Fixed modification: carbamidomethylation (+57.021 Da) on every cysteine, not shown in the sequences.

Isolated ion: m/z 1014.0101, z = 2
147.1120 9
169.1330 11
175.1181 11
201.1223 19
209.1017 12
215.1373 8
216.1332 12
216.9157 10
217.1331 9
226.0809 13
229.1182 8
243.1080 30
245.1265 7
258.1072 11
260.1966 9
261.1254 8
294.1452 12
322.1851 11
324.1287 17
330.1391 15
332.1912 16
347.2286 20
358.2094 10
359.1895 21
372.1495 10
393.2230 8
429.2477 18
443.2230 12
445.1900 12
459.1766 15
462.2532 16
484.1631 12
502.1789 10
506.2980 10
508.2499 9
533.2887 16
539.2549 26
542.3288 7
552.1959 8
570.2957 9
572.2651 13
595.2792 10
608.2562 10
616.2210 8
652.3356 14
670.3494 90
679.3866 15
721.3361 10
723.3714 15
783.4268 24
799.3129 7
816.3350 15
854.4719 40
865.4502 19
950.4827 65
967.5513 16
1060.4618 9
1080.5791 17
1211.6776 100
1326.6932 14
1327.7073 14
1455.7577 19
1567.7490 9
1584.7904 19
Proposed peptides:
1. ISNQEEDPFIAIHADSKL - 0.99
Molecular formula: C89H139N23O31
Theoretical neutral mass: 2026.0007 Da
Mass error: +2.4 ppm
Bond coverage: 13 of 17
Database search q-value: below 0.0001
Taxon: Danio rerio
Measured neutral mass: 2026.006 Da
Residues whose order the peaks leave open: I1-S2, N3-Q4, P8-F9, K17-L18
Matched peaks: [(260.1966, "y2 +KL"), (347.2286, "y3 +S"), (462.2532, "y4 +D"), (533.2887, "y5 +A"), (670.3494, "y6 +H"), (783.4268, "y7 +I"), (854.4719, "y8 +A"), (967.5513, "y9 +I"), (1211.6776, "y11 +PF"), (1326.6932, "y12 +D"), (1455.7577, "y13 +E"), (1584.7904, "y14 +E"), (201.1223, "b2 +IS"), (443.2230, "b4 +NQ"), (572.2651, "b5 +E"), (816.3350, "b7 +ED"), (1060.4618, "b9 +PF"), (652.3356, "y6-H2O"), (1567.7490, "y14-NH3"), (799.3129, "b7-NH3"), (209.1017, "int. HA"), (216.1332, "int. SK"), (217.1331, "int. PF-CO"), (243.1080, "int. NQ"), (245.1265, "int. PF"), (258.1072, "int. QE"), (322.1851, "int. AIH"), (324.1287, "int. HAD"), (330.1391, "int. SNQ"), (358.2094, "int. PFI"), (372.1495, "int. NQE"), (393.2230, "int. AIHA"), (429.2477, "int. PFIA"), (502.1789, "int. QEED"), (542.3288, "int. PFIAI"), (679.3866, "int. PFIAIH"), (1327.7073, "y12 isotope")]

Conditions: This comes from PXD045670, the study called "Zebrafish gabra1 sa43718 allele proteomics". The sample under study is from Danio rerio. Proteomics of whole brain homogenates from zebrafish larvae carrying the gabra1 sa43718 nonsense allele compared with wildtype siblings. Pools of nine brains per genotype with two biological replicates were analysed to find proteins with abnormal expression after loss of gabra1 function. Recorded for this sample: material: whole brain homogenate. The sample was digested using trypsin. Tandem mass spectra were obtained on Q Exactive.